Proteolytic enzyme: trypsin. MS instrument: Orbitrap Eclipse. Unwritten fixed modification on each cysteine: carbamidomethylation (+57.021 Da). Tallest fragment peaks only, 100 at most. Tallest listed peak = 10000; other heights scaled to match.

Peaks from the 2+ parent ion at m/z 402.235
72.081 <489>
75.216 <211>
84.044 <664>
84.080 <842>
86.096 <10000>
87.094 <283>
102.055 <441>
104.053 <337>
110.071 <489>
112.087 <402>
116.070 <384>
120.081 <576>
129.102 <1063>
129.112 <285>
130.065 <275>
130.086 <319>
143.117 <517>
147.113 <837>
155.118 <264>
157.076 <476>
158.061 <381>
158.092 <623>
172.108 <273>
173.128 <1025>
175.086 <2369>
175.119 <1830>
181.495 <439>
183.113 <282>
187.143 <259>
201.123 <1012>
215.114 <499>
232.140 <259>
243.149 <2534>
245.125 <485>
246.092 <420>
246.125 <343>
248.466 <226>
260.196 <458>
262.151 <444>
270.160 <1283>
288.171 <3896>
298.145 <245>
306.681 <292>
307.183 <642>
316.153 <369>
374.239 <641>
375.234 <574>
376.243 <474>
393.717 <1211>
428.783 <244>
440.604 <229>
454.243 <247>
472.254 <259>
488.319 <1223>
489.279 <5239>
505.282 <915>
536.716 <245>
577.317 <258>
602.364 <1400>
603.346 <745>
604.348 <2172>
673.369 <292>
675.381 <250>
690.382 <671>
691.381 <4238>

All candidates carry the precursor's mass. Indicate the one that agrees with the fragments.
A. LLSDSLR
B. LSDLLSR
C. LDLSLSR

Option B, LSDLLSR. A count of matched b and y ions gives 3 for A, 8 for B and 4 for C.

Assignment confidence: near certain, 99%
Identified fragments: imm. L/I = 86.096, y1 = 175.119, y4 = 488.319, precursor-NH3++ = 393.717, a2 = 173.128, b2 = 201.123, y5 = 603.346, y6 = 690.382, y1-NH3 = 158.092, y3 = 375.234, y2-NH3 = 245.125, y2 = 262.151, imm. R-NH3 = 112.087, b3 = 316.153, b2-H2O = 183.113